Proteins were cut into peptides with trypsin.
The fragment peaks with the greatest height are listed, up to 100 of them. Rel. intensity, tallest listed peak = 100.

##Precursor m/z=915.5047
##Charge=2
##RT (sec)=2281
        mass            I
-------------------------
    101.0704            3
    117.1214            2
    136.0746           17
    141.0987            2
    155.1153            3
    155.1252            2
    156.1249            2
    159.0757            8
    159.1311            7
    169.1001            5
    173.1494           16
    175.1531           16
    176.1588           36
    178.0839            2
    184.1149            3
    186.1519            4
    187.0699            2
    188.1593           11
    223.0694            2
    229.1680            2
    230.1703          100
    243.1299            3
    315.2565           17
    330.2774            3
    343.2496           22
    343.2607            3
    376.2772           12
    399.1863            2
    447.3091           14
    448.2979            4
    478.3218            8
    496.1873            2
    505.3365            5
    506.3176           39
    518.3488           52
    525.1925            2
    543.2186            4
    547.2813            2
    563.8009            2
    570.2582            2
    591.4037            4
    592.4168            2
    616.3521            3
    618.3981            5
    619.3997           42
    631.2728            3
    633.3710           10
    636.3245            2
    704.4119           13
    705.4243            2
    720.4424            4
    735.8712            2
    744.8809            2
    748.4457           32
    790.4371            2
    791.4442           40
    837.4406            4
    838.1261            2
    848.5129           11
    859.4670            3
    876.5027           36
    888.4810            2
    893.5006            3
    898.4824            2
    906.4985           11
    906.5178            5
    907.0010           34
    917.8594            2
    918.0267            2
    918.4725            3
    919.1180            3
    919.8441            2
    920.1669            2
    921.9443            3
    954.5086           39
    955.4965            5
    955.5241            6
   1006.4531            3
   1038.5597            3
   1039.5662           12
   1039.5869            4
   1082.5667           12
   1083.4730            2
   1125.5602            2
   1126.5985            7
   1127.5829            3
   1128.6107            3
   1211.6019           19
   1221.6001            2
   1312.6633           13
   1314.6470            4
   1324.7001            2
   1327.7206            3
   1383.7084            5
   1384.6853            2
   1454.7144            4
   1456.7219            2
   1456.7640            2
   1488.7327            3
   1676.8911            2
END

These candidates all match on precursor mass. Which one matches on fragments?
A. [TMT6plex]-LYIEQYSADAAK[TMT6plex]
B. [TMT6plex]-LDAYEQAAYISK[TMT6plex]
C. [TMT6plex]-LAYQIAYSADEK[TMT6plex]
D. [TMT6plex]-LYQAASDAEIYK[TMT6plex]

A
b and y ions matched in the spectrum: 19 for A, 3 for B, 4 for C and 6 for D.

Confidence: 99%
Peak annotations: 376.2772 y1+, 447.3091 y2+, 518.3488 y3+, 633.3710 y4+, 704.4119 y5+, 791.4442 y6+, 954.5086 y7+, 1082.5667 y8+, 1211.6019 y9+, 1324.7001 y10+, 343.2496 b1+, 506.3176 b2+, 619.3997 b3+, 748.4457 b4+, 876.5027 b5+, 1039.5662 b6+, 1126.5985 b7+, 1312.6633 b9+, 1383.7084 b10+, 616.3521 y4-NH3+, 735.8712 y11-NH3++, 859.4670 b5-NH3+, 315.2565 a1+, 478.3218 a2+, 591.4037 a3+, 848.5129 a5+, 906.4985 precursor-H2O++, 907.0010 precursor-NH3++, 159.0757 internal SA, 187.0699 internal AD, 101.0704 imm(Q), 136.0746 imm(Y), 230.1703 tag ion